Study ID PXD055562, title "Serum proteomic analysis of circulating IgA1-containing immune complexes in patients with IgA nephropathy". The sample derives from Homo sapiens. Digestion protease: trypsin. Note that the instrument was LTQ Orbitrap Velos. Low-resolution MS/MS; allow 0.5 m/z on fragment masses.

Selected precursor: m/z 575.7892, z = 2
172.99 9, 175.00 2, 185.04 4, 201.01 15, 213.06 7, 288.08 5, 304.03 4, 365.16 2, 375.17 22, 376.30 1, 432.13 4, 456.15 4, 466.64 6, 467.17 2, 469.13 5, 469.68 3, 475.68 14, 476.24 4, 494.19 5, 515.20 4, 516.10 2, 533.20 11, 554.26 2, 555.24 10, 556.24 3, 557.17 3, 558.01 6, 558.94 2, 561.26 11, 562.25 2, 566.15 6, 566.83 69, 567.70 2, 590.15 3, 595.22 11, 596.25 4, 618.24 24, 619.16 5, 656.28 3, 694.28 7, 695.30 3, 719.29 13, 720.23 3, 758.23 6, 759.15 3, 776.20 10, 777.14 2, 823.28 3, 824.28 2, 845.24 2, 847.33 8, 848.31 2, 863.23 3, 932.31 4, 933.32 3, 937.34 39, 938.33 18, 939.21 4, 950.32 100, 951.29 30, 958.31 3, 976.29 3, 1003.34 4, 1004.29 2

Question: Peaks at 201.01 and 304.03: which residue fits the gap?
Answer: The gap equals 103.02 and corresponds to cysteine (C), which has a residue mass of 103.01.

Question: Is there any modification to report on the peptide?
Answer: No, nothing to report.

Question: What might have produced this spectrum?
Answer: TVCQTGWSLR - 0.99

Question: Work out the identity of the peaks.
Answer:
175.00 → y_1
288.08 → y_2
375.17 → y_3
561.26 → y_4
618.24 → y_5
719.29 → y_6
847.33 → y_7
950.32 → y_8
475.68 → y_8²⁺
201.01 → b_2
304.03 → b_3
432.13 → b_4
533.20 → b_5
590.15 → b_6
776.20 → b_7
863.23 → b_8
976.29 → b_9
932.31 → y_8-H2O
515.20 → b_5-H2O
758.23 → b_7-H2O
845.24 → b_8-H2O
958.31 → b_9-H2O
172.99 → a_2
566.83 → precursor-H2O²⁺
376.30 → y_3 iso1
619.16 → y_5 iso1
720.23 → y_6 iso1
777.14 → b_7 iso1
848.31 → y_7 iso1
951.29 → y_8 iso1